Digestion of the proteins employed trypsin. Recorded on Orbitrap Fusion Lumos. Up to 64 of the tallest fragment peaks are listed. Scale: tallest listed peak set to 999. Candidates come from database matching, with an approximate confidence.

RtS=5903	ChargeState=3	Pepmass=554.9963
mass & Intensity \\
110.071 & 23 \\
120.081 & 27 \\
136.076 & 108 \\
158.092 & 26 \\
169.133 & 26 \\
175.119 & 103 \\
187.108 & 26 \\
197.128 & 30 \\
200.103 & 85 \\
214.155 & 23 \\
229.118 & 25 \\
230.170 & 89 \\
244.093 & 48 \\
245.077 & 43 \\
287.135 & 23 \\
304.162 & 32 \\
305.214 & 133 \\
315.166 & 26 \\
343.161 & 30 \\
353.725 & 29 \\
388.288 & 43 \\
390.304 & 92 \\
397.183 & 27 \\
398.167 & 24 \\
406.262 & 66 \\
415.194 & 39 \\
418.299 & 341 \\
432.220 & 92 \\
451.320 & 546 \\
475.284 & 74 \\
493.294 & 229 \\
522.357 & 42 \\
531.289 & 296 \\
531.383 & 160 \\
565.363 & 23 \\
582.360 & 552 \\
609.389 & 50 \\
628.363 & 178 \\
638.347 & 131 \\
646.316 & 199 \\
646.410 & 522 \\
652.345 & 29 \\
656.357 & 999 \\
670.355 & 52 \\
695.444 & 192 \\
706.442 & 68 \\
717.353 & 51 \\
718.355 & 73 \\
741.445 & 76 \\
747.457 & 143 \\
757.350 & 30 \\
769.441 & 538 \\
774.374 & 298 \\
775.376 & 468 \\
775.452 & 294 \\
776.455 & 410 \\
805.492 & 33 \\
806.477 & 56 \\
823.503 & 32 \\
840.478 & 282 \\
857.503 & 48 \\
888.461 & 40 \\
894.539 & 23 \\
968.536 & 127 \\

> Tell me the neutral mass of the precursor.
M = (m/z − 1.00728) × 3 = 1661.967 Da.

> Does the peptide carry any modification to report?
Yes, the peptide carries a TMTpro tag on the N-terminus and a TMTpro tag on K9.

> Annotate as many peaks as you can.
451.320 y1 +K[+304.2071]; 582.360 y2 +M; 695.444 y3 +L; 823.503 y4 +Q; 894.539 y5 +A; 406.262 b1 +[+304.2071]-T; 493.294 b2 +S; 656.357 b3 +Y; 769.441 b4 +I; 840.478 b5 +A; 968.536 b6 +Q; 805.492 y4-H2O; 806.477 y4-NH3; 475.284 b2-H2O; 638.347 b3-H2O; 628.363 a3; 741.445 a4; 200.103 int. AQ; 136.076 imm Y; 305.214 tag ion

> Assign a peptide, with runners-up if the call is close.
* [+304.2071]-TSYIAQLMK[+304.2071] (confidence 99%)

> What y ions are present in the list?
y1, y2, y3, y4 and y5.

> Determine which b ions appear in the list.
b1, b2, b3, b4, b5 and b6.

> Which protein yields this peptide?
28S rRNA (cytosine-C(5))-methyltransferase (Nop2, Q922K7), residues 384 to 392.